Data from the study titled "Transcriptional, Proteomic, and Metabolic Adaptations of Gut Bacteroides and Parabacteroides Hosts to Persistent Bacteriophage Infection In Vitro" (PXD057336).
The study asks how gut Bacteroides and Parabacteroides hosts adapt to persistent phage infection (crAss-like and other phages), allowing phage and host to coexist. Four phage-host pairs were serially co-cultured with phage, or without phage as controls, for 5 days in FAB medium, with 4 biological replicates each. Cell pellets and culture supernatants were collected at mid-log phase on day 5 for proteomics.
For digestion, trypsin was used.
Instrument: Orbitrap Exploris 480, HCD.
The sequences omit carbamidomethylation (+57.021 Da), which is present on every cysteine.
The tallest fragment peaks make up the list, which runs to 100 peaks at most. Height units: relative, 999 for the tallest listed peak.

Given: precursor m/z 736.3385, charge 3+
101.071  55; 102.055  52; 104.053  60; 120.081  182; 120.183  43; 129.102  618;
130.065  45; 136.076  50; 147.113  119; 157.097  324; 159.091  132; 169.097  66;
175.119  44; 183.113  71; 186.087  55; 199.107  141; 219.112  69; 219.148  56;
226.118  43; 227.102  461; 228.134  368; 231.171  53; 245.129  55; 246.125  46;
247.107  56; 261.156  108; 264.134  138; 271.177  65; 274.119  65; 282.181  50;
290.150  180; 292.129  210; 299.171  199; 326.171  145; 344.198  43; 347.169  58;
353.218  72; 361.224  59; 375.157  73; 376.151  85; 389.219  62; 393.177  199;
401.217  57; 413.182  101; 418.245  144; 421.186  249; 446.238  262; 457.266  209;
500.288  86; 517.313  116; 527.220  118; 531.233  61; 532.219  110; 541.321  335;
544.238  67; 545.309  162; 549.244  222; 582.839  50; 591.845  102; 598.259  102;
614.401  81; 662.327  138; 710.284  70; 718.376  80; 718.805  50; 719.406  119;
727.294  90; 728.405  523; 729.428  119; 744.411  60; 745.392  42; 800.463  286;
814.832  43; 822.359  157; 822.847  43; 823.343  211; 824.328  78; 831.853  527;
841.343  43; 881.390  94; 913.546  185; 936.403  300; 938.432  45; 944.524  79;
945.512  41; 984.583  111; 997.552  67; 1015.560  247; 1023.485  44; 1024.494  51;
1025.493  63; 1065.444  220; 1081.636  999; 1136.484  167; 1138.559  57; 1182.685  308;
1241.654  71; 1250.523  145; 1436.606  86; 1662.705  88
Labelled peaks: 147.113 y(1), 261.156 y(2), 421.186 y(3), 549.244 y(4), 662.327 y(5), 822.359 y(6), 936.403 y(7), 1065.444 y(8), 1136.484 y(9), 1250.523 y(10), 1436.606 y(11), 718.805 y(11)^2, 1662.705 y(13), 831.853 y(13)^2, 881.390 y(14)^2, 157.097 b(2), 228.134 b(3), 299.171 b(4), 446.238 b(5), 545.309 b(6), 531.233 y(4)-H2O, 532.219 y(4)-NH3, 822.847 y(13)-H2O^2, 823.343 y(13)-NH3^2, 129.102 a(2), 271.177 a(4), 418.245 a(5), 517.313 a(6), 290.150 int. AAF, 326.171 int. VPE, 344.198 int. FVP, 389.219 int. VAAF, 413.182 int. PEW, 598.259 int. PEWNA, 101.071 Q immonium, 102.055 E immonium, 120.081 F immonium, 159.091 W immonium
Peptide: GVAAFVPEWNAENCIQCNK (confidence 0.99)
Modifications: only the fixed ones | Elemental formula: C95H143N27O30S2 | Calculated monoisotopic mass: 2205.9936 Da | Precursor error: +0.1 ppm | Explained intensity: 46% | Bond coverage: 16 of 18 | Stretches of unproven order: G1-V2, P7-E8
Probable second peptide in the scan: ATNMKVVSLAPEVL, 2+, precursor 736.41. Ions: 231.171 y(2), 457.266 y(4), 744.411 b(7), 944.524 b(9), 1015.560 b(10), 1241.654 b(12)